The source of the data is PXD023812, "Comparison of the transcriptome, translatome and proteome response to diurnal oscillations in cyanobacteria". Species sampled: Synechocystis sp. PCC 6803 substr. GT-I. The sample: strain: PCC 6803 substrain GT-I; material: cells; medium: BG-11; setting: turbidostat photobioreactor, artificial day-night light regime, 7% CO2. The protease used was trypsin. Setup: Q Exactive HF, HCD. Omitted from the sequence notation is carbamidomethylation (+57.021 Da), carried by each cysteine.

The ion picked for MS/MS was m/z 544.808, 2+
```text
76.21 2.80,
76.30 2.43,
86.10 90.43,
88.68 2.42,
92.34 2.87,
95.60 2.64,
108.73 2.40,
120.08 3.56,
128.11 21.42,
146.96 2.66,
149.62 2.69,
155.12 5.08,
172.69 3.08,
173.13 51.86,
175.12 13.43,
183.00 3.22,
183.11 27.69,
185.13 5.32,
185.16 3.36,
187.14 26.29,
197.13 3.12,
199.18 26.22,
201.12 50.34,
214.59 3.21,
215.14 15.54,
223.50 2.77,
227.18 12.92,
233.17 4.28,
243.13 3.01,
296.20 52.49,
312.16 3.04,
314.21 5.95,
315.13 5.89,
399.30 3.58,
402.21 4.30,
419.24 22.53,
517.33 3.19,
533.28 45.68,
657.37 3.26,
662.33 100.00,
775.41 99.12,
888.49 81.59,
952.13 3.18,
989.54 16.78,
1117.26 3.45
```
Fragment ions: y1 175.12 | y3 419.24 | y4 533.28 | y5 662.33 | y6 775.41 | y7 888.49 | y8 989.54 | b2 201.12 | b3 314.21 | y3-NH3 402.21 | b2-H2O 183.11 | b3-H2O 296.20 | a2 173.13 | internal-TL-CO 187.14 | internal-TL-H2O 197.13 | internal-LL-CO 199.18 | internal-TL 215.14 | internal-LL 227.18 | internal-LE 243.13 | immonium L/I 86.10 | immonium F 120.08
Best match: VTLLENPFR (99%)
Mods: none | Elemental formula: C50H81N13O14 | Calculated mass: 1087.6026 Da | Matched intensity: 88%